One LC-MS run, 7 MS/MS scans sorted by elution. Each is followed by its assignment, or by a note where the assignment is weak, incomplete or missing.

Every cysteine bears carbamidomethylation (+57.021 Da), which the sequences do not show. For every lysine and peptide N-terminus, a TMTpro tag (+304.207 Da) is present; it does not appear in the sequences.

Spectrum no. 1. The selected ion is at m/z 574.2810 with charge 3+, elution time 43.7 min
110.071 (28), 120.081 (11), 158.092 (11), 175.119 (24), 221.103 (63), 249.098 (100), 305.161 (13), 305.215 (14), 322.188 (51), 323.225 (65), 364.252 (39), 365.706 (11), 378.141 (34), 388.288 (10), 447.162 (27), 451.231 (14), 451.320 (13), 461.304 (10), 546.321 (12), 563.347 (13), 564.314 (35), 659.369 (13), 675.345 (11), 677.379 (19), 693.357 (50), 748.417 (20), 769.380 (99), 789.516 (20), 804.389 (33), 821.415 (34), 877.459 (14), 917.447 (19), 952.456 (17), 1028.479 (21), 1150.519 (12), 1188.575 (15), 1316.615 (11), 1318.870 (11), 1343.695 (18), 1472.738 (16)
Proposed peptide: Q[-17.0265]HESMQELEFR (favoured)
Ion assignments:
- 175.119: y1+
- 322.188: y2+
- 451.231: y3+
- 564.314: y4+
- 693.357: y5+
- 821.415: y6+
- 952.456: y7+
- 769.380: b4+
- 1028.479: b6+
- 158.092: y1-NH3+
- 305.161: y2-NH3+
- 675.345: y5-H2O+
- 804.389: y6-NH3+
- 1150.519: y9-H2O+
- 110.071: immonium H
- 120.081: immonium F
- 305.215: intact tag

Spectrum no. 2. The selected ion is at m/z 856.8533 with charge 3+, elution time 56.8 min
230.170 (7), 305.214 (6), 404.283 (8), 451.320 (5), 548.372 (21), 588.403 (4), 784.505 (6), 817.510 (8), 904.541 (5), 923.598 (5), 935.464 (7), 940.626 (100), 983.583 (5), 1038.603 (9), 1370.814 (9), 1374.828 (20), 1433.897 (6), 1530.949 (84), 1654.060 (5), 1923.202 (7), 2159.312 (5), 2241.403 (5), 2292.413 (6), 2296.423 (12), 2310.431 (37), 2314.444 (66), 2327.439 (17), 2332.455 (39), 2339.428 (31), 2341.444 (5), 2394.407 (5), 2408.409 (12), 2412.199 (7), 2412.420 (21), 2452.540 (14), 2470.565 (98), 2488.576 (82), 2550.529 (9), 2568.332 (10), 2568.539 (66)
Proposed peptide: VAIIRT[+79.9663]PPKSPATPK (probable)
Mods: phosphorylation on T6; Backbone bonds with an ion: 8 of 14; Protein: Microtubule-associated protein 2 (Map2, P15146); Species: Rattus norvegicus
Ion assignments:
- 451.320: y1+
- 548.372: y2+
- 817.510: y5+
- 904.541: y6+
- 1433.897: y8+
- 1530.949: y9+
- 404.283: b1+
- 588.403: b3+
- 1038.603: b6+
- 940.626: b6-H3PO4+
- 1654.060: b10-H3PO4+
- 1923.202: b13-H3PO4+
- 2568.539: parent+
- 305.214: intact tag

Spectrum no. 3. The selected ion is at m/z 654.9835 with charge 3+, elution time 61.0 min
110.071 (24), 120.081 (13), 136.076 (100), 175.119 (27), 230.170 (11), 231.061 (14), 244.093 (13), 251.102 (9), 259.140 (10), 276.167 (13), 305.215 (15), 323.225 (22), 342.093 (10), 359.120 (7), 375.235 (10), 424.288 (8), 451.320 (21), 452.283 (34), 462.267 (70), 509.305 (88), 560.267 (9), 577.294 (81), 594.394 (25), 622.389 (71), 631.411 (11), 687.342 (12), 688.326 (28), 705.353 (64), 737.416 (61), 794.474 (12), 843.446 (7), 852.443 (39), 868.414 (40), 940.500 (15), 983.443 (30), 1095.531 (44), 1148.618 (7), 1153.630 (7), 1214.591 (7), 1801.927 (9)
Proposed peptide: FGIDDQDYQN[+0.9840]SVTR (secure)
Mods: deamidation on N10; Backbone bonds with an ion: 13 of 13; Protein: Phosphatidylinositol 5-phosphate 4-kinase type-2 beta (Pip4k2b, O88377); Species: Rattus norvegicus
Ion assignments:
- 175.119: y1+
- 276.167: y2+
- 375.235: y3+
- 462.267: y4+
- 577.294: y5+
- 705.353: y6+
- 868.414: y7+
- 983.443: y8+
- 452.283: b1+
- 509.305: b2+
- 622.389: b3+
- 737.416: b4+
- 852.443: b5+
- 1095.531: b7+
- 259.140: y2-NH3+
- 560.267: y5-NH3+
- 687.342: y6-H2O+
- 688.326: y6-NH3+
- 424.288: a1+
- 594.394: a3+
- 231.061: int DD
- 244.093: int DQ
- 359.120: int DDQ
- 120.081: immonium F
- 136.076: immonium Y
- 305.215: intact tag

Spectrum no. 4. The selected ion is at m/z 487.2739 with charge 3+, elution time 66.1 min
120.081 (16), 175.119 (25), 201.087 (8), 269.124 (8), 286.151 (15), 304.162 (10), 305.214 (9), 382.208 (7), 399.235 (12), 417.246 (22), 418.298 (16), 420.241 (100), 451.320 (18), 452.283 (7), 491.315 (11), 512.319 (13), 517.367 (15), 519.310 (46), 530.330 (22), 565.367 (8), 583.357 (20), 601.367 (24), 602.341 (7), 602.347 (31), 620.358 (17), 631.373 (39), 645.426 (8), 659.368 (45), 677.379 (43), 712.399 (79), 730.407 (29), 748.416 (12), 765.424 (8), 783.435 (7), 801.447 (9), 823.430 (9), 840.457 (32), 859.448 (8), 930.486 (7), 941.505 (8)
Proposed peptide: DVTGAE[-18.0106]ALLER (favoured) or DVTGAEALLE[-18.0106]R (outside chance)
Same sequence; the site is what is uncertain.
Ion assignments (best match):
- 175.119: y1+
- 304.162: y2+
- 417.246: y3+
- 530.330: y4+
- 601.367: y5+
- 712.399: y6+
- 783.435: y7+
- 840.457: y8+
- 941.505: y9+
- 420.241: b1+
- 519.310: b2+
- 620.358: b3+
- 677.379: b4+
- 748.416: b5+
- 859.448: b6+
- 930.486: b7+
- 286.151: y2-H2O+
- 399.235: y3-H2O+
- 512.319: y4-H2O+
- 583.357: y5-H2O+
- 765.424: y7-H2O+
- 823.430: y8-NH3+
- 602.347: b3-H2O+
- 659.368: b4-H2O+
- 730.407: b5-H2O+
- 491.315: a2+
- 305.214: intact tag

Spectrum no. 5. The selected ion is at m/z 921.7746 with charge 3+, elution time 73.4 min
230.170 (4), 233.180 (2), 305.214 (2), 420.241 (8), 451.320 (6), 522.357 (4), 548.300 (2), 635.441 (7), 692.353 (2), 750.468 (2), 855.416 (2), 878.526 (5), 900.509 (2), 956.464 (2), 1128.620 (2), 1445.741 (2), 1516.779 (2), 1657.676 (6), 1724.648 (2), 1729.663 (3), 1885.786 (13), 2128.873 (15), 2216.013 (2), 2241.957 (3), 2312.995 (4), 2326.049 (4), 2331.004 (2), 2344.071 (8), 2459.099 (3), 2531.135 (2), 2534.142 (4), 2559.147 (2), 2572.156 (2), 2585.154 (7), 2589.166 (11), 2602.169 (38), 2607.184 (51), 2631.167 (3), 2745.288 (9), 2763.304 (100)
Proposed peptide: DQGSYTCMASTELDQDLAK plus a sodium ion in place of a proton (+21.982 Da), site not determined (probable)
Protein: Neurofascin (Nfasc, P97685); Species: Rattus norvegicus
Ion assignments:
- 451.320: y1+
- 522.357: y2+
- 635.441: y3+
- 750.468: y4+
- 878.526: y5+
- 1445.741: y10+
- 1516.779: y11+
- 2216.013: y17+
- 2344.071: y18+
- 420.241: b1+
- 548.300: b2+
- 692.353: b4+
- 855.416: b5+
- 956.464: b6+
- 1657.676: b12+
- 1885.786: b14+
- 2128.873: b16+
- 2241.957: b17+
- 2312.995: b18+
- 2326.049: y18-H2O+
- 2763.304: parent+
- 305.214: intact tag

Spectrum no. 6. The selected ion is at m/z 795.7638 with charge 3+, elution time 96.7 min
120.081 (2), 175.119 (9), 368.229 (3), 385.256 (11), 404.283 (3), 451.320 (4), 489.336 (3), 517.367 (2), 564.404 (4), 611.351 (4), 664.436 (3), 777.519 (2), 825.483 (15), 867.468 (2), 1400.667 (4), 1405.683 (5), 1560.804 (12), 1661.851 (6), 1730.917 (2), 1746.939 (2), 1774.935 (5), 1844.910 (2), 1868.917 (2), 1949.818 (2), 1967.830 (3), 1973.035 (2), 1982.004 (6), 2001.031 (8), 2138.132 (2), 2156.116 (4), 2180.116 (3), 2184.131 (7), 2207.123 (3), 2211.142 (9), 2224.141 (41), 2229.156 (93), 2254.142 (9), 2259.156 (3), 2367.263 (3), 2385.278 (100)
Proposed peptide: VLFICTANVTDTIPEPLR, carrying a sodium ion in place of a proton (+21.982 Da) at an undetermined site (probable)
Protein: Lon protease homolog, mitochondrial (Lonp1, Q924S5); Species: Rattus norvegicus
Ion assignments:
- 175.119: y1+
- 385.256: y3+
- 611.351: y5+
- 825.483: y7+
- 1868.917: y16+
- 1982.004: y17+
- 404.283: b1+
- 517.367: b2+
- 664.436: b3+
- 777.519: b4+
- 1560.804: b11+
- 1661.851: b12+
- 1774.935: b13+
- 2001.031: b15+
- 368.229: y3-NH3+
- 1746.939: a13+
- 1973.035: a15+
- 2385.278: parent+
- 120.081: immonium F

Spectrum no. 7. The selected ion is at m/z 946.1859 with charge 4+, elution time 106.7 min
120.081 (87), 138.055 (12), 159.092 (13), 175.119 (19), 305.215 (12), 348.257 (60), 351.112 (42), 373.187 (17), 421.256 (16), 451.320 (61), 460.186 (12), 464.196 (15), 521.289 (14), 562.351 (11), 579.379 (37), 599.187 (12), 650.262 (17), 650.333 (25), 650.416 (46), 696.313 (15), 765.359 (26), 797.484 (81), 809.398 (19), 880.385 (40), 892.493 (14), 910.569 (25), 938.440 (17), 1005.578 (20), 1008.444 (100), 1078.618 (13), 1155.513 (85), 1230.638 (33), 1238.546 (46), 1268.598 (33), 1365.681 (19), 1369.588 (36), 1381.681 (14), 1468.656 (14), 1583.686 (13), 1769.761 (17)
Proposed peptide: SEEDDQFIILACDGIWDVMGNEELCDFVR picked at isotope +2 (secure)
Mods: only the fixed ones; Backbone bonds with an ion: 18 of 28; Protein: Protein phosphatase 1A (Ppm1a, P20650); Species: Rattus norvegicus
Ion assignments:
- 175.119: y1+
- 421.256: y3+
- 696.313: y5+
- 809.398: y6+
- 938.440: y7+
- 1238.546: y10+
- 1369.588: y11+
- 1468.656: y12+
- 1583.686: y13+
- 1769.761: y14+
- 521.289: b2+
- 650.333: b3+
- 765.359: b4+
- 880.385: b5+
- 1008.444: b6+
- 1155.513: b7+
- 1268.598: b8+
- 1381.681: b9+
- 460.186: int LACD
- 120.081: immonium F
- 159.092: immonium W
- 305.215: intact tag

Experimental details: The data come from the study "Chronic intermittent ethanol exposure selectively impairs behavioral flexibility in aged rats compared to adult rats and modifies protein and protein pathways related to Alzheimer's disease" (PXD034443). The sample was taken from Rattus norvegicus. Recorded for this sample: material: hippocampus; time: young adult (8 weeks old at start); tmt mix: ethanol gavage and water gavage rats; fraction: 14. Proteins were subjected to digestion with trypsin. The instrument was Q Exactive HF.